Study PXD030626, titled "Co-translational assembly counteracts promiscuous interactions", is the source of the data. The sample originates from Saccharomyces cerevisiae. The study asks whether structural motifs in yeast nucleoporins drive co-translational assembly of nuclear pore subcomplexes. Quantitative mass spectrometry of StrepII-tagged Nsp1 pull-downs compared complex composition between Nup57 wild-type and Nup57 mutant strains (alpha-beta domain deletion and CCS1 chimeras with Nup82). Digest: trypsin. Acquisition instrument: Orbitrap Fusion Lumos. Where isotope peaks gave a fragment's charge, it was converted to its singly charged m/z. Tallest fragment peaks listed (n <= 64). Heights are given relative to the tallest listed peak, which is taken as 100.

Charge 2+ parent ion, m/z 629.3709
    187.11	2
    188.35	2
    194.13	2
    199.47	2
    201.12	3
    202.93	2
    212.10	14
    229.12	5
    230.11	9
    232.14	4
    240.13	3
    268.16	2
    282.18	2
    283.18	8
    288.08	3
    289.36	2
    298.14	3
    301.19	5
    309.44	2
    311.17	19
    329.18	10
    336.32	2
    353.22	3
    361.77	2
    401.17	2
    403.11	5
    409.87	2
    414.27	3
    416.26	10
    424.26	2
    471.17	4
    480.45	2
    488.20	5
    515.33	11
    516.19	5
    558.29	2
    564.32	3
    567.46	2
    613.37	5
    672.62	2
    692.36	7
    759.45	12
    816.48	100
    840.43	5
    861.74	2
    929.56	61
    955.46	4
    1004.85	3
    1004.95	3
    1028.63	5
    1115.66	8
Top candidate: AASVIGMLVALGR (99%)
Modified residues: none
Theoretical neutral mass: 1256.7275 Da
Cleavages seen: 8 of 12
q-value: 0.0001
Observed mass: 1256.727 Da
Stretches of unproven order: M7-L8, A10-L11, G12-R13
Identified fragments: y2 232.14 | y4 416.26 | y5 515.33 | y7 759.45 | y8 816.48 | y9 929.56 | y10 1028.63 | y11 1115.66 | b3 230.11 | b4 329.18 | b3-18 212.10 | b4-18 311.17 | b5-18 424.26 | a4 301.19 | int(SV) 187.11